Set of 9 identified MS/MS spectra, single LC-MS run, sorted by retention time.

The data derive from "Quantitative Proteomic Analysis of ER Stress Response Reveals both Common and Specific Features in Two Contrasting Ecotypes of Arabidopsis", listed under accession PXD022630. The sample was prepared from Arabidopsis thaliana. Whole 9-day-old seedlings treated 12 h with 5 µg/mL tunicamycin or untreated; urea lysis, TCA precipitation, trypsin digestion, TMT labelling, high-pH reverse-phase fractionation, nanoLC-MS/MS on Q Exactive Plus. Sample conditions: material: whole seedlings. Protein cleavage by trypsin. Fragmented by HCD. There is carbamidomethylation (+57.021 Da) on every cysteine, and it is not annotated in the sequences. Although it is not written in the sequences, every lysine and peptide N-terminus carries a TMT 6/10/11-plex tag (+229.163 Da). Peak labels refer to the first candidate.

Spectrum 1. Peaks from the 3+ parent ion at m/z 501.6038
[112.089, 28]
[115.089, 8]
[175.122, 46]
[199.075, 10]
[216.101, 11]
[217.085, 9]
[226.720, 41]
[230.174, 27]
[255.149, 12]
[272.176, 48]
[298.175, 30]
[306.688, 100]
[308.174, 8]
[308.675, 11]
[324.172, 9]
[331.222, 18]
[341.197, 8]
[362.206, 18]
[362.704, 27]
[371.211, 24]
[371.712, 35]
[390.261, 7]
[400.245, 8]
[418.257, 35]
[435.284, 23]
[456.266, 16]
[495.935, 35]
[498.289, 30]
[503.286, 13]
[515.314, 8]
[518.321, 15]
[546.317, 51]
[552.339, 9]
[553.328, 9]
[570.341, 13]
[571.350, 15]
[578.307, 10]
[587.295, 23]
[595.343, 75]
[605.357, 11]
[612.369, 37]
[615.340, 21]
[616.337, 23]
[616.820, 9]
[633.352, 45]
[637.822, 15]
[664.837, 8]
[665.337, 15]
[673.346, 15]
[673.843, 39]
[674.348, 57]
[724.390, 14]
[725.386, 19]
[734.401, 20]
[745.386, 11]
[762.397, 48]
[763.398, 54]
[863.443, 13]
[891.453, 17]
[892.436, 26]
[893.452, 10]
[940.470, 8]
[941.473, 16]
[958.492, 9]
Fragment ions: 112.089 -> immonium R-NH3, 175.122 -> y1, 199.075 -> internal SE-H2O, 216.101 -> internal SQ, 217.085 -> internal SE, 230.174 -> whole tag, 255.149 -> y2-NH3, 272.176 -> y2, 298.175 -> y5-NH3^2, 306.688 -> y5^2, 331.222 -> b1, 341.197 -> internal PSR, 362.206 -> y6-H2O^2, 371.211 -> y6^2, 390.261 -> a2, 400.245 -> b2-H2O, 418.257 -> b2, 495.935 -> precursor-NH3^3, 498.289 -> y4-NH3, 515.314 -> y4, 518.321 -> a3, 546.317 -> b3, 595.343 -> y5-NH3, 605.357 -> a4, 612.369 -> y5, 615.340 -> b4-H2O, 633.352 -> b4, 724.390 -> y6-NH3, 734.401 -> a5, 762.397 -> b5, 940.470 -> y8-NH3
Possible peptides:
- TSQSEEPSRPR - 99%

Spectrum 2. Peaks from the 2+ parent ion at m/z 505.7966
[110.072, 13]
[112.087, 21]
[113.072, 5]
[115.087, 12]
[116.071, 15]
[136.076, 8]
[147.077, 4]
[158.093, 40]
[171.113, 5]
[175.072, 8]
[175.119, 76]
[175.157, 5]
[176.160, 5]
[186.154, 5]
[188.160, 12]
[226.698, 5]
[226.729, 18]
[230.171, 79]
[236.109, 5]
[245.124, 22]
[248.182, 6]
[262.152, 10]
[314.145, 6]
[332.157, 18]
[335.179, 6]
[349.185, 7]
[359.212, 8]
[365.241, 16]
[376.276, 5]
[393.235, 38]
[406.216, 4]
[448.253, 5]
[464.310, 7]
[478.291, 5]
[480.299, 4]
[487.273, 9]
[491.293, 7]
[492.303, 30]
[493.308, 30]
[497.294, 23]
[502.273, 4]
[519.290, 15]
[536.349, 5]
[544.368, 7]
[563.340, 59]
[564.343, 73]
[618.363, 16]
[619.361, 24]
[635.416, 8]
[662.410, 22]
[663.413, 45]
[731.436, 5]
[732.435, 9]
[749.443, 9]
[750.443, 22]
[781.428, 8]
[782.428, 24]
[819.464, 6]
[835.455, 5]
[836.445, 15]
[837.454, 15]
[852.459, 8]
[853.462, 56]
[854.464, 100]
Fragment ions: 112.087 -> immonium R-NH3, 136.076 -> immonium Y, 158.093 -> y1-NH3, 175.119 -> y1, 230.171 -> whole tag, 245.124 -> y2-NH3, 262.152 -> y2, 332.157 -> y3-NH3, 349.185 -> y3, 365.241 -> a1, 393.235 -> b1, 448.253 -> y4, 464.310 -> a2, 492.303 -> b2, 519.290 -> y5, 563.340 -> b3, 618.363 -> y6, 662.410 -> b4, 731.436 -> b5-H2O, 749.443 -> b5
Possible peptides:
- YVAVSSR - 90%

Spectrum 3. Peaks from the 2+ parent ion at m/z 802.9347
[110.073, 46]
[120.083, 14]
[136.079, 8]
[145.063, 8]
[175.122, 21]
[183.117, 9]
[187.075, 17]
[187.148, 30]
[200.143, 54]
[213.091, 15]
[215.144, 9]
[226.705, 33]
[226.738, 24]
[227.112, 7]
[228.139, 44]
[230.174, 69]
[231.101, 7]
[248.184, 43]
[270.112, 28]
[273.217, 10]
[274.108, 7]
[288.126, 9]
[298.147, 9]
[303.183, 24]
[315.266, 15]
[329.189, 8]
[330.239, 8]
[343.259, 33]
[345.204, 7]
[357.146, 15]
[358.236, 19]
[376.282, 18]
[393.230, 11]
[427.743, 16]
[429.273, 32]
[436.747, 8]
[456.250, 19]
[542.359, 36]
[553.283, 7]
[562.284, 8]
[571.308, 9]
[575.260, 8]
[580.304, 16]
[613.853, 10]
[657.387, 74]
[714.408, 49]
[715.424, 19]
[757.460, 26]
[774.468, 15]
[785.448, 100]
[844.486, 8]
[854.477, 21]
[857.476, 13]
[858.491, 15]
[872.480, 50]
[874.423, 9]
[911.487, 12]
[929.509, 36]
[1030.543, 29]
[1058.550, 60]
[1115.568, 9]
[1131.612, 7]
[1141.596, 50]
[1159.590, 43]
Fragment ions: 145.063 -> internal SG, 187.075 -> internal GE, 187.148 -> internal TI-CO, 200.143 -> internal IN-CO, 213.091 -> internal ET-H2O, 215.144 -> internal TI, 228.139 -> internal IN, 230.174 -> whole tag, 231.101 -> internal ET, 270.112 -> internal GET-H2O, 274.108 -> internal SGE, 288.126 -> internal GET, 329.189 -> internal TIN, 330.239 -> a1, 358.236 -> b1, 429.273 -> b2, 542.359 -> b3, 657.387 -> b4, 714.408 -> b5, 757.460 -> a6, 785.448 -> b6, 844.486 -> a7, 854.477 -> b7-H2O, 872.480 -> b7, 874.423 -> y9-NH3, 911.487 -> b8-H2O, 929.509 -> b8, 1030.543 -> a9, 1058.550 -> b9, 1131.612 -> a10, 1141.596 -> b10-H2O, 1159.590 -> b10
Possible peptides:
- QALDGASGETINLS - 99%

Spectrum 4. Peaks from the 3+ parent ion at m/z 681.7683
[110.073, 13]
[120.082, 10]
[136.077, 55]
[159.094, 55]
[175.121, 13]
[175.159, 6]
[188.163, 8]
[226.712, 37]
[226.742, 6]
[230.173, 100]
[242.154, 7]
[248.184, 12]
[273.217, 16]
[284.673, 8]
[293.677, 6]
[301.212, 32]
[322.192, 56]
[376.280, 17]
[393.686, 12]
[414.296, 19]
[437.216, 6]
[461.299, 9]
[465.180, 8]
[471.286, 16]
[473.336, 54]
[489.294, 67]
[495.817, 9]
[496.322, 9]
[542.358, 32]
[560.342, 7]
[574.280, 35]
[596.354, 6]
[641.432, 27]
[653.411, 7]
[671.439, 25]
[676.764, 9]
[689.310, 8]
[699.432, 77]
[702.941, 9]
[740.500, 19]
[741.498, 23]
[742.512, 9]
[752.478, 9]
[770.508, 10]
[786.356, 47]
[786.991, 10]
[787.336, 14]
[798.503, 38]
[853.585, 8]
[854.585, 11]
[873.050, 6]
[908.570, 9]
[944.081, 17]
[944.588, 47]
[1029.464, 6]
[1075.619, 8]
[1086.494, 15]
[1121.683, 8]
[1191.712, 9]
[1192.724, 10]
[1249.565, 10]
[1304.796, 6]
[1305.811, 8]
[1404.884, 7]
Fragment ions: 230.173 -> whole tag, 273.217 -> a1, 301.212 -> b1, 376.280 -> y1, 414.296 -> b2, 473.336 -> y2, 495.817 -> y4^2, 496.322 -> y4^2+i, 542.358 -> b3, 560.342 -> y5^2, 641.432 -> b4, 740.500 -> b5, 853.585 -> b6
Possible peptides:
- ALQVVLAECKPK - 99%

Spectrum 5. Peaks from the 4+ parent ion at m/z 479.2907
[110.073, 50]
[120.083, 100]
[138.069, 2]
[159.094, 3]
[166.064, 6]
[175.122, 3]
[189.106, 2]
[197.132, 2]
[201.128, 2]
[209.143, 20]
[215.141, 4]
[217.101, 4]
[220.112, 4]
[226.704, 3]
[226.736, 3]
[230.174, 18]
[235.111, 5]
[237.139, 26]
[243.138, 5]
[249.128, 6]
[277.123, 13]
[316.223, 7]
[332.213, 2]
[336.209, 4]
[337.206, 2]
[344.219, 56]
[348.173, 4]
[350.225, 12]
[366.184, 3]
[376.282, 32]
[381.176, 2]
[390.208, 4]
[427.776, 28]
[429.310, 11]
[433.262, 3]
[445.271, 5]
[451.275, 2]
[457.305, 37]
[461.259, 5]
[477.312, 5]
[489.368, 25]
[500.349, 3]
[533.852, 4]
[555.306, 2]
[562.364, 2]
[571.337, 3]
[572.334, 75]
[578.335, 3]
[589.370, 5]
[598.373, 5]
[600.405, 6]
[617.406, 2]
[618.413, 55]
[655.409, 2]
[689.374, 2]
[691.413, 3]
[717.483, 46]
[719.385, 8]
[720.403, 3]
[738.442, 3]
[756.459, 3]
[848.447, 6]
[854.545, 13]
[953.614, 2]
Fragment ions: 110.073 -> immonium H, 120.083 -> immonium F, 209.143 -> internal VH-CO, 215.141 -> internal EL-CO, 230.174 -> whole tag, 237.139 -> internal VH, 243.138 -> internal EL, 249.128 -> internal FE-CO, 277.123 -> internal FE, 316.223 -> a1, 336.209 -> internal VHV, 344.219 -> b1, 348.173 -> internal HVE-H2O, 350.225 -> internal LVH, 366.184 -> internal HVE, 376.282 -> y1, 390.208 -> internal FEL, 427.776 -> y5^2, 429.310 -> a2, 457.305 -> b2, 477.312 -> y6^2, 489.368 -> y2, 533.852 -> y7^2, 555.306 -> b3-NH3, 572.334 -> b3, 589.370 -> y8-H2O^2, 598.373 -> y8^2, 600.405 -> y3-H2O, 618.413 -> y3, 717.483 -> y4, 848.447 -> b5, 854.545 -> y5, 953.614 -> y6
Possible peptides:
- NLDFELVHVELK - 99%

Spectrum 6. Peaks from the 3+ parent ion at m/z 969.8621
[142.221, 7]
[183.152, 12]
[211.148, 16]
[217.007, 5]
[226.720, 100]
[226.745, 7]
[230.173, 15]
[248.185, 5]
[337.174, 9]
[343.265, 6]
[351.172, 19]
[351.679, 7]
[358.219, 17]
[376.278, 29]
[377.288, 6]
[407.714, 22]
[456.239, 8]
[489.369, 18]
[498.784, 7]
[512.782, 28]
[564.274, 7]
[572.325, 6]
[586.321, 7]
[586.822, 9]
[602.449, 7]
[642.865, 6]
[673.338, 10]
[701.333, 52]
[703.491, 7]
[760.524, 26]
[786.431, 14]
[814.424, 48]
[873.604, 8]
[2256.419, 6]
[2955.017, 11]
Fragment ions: 183.152 -> internal IP-CO, 211.148 -> internal IP, 230.173 -> whole tag, 351.172 -> b4^2, 351.679 -> b4^2+i, 358.219 -> internal PLF, 376.278 -> y1, 377.288 -> y1+i, 407.714 -> b5^2, 456.239 -> b6^2, 489.369 -> y2, 512.782 -> b7^2, 564.274 -> b3, 586.321 -> b8^2, 586.822 -> b8^2+i, 602.449 -> y3, 642.865 -> b9^2, 673.338 -> a4, 701.333 -> b4, 703.491 -> y4, 760.524 -> y5, 786.431 -> a5, 814.424 -> b5, 873.604 -> y6
Possible peptides:
- SCSHIPLFIYNEDNDIGTIIK - 99%

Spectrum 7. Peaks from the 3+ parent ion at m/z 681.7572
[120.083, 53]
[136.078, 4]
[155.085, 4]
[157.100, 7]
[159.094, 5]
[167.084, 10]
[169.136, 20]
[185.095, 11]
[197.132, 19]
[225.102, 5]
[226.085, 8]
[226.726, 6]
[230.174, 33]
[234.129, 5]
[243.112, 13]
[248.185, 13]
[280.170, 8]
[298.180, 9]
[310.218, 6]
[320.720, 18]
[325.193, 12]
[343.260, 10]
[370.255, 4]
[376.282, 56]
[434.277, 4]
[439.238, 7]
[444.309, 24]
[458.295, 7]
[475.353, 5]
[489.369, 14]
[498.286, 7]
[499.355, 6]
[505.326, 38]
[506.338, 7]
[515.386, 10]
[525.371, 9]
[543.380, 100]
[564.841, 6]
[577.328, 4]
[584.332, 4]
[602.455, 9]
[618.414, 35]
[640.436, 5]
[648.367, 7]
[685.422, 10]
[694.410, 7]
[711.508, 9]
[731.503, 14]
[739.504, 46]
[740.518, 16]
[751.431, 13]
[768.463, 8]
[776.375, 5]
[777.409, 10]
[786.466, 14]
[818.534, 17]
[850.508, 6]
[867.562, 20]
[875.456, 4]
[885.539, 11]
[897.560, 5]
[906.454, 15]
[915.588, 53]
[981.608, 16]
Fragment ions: 120.083 -> immonium F, 157.100 -> internal PS-CO, 167.084 -> internal PS-H2O, 169.136 -> internal VP-CO, 185.095 -> internal PS, 197.132 -> internal VP, 230.174 -> whole tag, 243.112 -> internal QN, 280.170 -> internal TVP-H2O, 298.180 -> internal TVP, 325.193 -> internal PVQ, 343.260 -> b1, 376.282 -> y1, 439.238 -> internal PVQN, 444.309 -> b2, 458.295 -> y6^2, 505.326 -> y2, 506.338 -> y2+i, 515.386 -> a3, 525.371 -> b3-H2O, 543.380 -> b3, 618.414 -> y3, 640.436 -> b4, 711.508 -> a5, 731.503 -> y4, 739.504 -> b5, 740.518 -> b5+i, 818.534 -> y5, 867.562 -> b6, 915.588 -> y6, 981.608 -> b7
Possible peptides:
- LTVPVQNFPSLLEK - 99%

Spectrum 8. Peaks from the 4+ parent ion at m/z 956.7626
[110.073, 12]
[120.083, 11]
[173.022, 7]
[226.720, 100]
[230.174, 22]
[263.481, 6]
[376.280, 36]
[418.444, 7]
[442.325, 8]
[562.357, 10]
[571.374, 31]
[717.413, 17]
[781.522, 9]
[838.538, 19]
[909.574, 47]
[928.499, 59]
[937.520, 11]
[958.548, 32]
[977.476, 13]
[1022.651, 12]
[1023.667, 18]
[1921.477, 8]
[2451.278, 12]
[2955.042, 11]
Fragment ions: 110.073 -> immonium H, 120.083 -> immonium F, 230.174 -> whole tag, 376.280 -> y1, 442.325 -> b2, 571.374 -> b3, 717.413 -> y4, 781.522 -> b5, 838.538 -> b6, 909.574 -> b7, 928.499 -> y6, 1022.651 -> b8
Possible peptides:
- VLEPLGAITSGSQFLEPDGM[Oxidation]FPNHIPNPEDK - 90%

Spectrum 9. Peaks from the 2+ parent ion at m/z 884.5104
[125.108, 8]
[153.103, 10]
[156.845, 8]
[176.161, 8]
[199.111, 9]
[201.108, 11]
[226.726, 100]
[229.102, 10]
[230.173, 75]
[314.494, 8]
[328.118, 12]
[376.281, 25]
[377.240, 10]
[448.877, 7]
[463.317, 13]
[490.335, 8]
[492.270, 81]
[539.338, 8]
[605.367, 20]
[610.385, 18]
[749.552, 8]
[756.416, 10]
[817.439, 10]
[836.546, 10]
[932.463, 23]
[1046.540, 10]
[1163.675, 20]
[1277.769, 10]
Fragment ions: 230.173 -> whole tag, 328.118 -> internal PDD, 376.281 -> y1, 377.240 -> b1, 463.317 -> y2, 492.270 -> b2, 605.367 -> b3, 610.385 -> y3, 817.439 -> b5, 836.546 -> y5, 932.463 -> b6, 1163.675 -> y8
Possible peptides:
- FDLPDDLIFSK - 99%